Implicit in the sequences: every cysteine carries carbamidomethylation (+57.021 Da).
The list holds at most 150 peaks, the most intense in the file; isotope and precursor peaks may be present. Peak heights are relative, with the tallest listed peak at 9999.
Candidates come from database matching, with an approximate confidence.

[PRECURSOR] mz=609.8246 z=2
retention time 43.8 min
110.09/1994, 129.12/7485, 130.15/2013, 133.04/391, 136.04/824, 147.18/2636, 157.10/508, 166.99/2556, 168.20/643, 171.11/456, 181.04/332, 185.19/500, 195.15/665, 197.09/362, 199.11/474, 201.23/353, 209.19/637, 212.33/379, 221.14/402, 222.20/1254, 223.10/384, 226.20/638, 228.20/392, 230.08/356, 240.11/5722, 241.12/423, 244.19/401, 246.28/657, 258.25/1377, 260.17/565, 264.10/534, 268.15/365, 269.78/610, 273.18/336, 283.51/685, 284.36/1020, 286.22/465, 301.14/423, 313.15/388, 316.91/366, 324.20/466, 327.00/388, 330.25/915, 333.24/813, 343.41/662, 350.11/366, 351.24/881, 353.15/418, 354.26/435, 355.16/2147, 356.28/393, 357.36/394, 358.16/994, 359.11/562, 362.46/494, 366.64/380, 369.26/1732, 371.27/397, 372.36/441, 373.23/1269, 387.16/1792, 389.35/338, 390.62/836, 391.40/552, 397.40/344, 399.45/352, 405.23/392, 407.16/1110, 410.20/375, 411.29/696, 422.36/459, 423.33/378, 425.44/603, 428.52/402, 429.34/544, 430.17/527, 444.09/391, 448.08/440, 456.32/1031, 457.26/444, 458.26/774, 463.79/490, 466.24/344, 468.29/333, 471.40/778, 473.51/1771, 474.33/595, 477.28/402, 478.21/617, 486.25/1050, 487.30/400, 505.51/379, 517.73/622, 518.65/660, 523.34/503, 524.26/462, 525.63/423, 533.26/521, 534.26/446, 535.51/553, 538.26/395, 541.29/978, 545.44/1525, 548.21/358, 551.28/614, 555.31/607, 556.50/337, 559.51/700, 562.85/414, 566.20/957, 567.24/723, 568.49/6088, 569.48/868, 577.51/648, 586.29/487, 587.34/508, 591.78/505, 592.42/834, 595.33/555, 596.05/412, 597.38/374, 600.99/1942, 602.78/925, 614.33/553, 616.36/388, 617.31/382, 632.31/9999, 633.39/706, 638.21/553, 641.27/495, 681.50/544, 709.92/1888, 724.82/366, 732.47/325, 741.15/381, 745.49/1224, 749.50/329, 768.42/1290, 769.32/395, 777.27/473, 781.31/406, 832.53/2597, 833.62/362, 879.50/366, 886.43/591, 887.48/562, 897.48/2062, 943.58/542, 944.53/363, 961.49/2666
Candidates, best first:
- EKESLPQM[+15.9949]LK (high)
Molecular formula: C52H91N13O18S | Precursor mass error: +1.7 ppm | Intensity explained: 35% | Bond coverage: 8 of 9 | Order not shown by the fragments: P6-Q7
Matched peaks: 129.12 y1-H2O; 147.18 y1; 240.11 b2-H2O; 258.25 b2; 260.17 y2; 369.26 b3-H2O; 373.23 y6 2+; 387.16 b3; 407.16 y3; 456.32 b4-H2O; 545.44 y9 2+; 587.34 b5; 600.99 prec-H2O 2+; 632.31 y5; 633.39 y5 13C; 745.49 y6; 832.53 y7; 833.62 y7 13C; 961.49 y8

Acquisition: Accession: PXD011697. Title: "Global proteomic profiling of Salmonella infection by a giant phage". Species: Salmonella phage SPN3US. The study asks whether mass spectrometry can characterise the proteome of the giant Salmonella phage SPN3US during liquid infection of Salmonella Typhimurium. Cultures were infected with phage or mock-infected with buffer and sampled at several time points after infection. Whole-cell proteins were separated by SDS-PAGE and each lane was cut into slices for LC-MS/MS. The enzyme used for digestion was trypsin. Mass spectrometer: Orbitrap Fusion Lumos. Fragment tolerance: 0.5 m/z.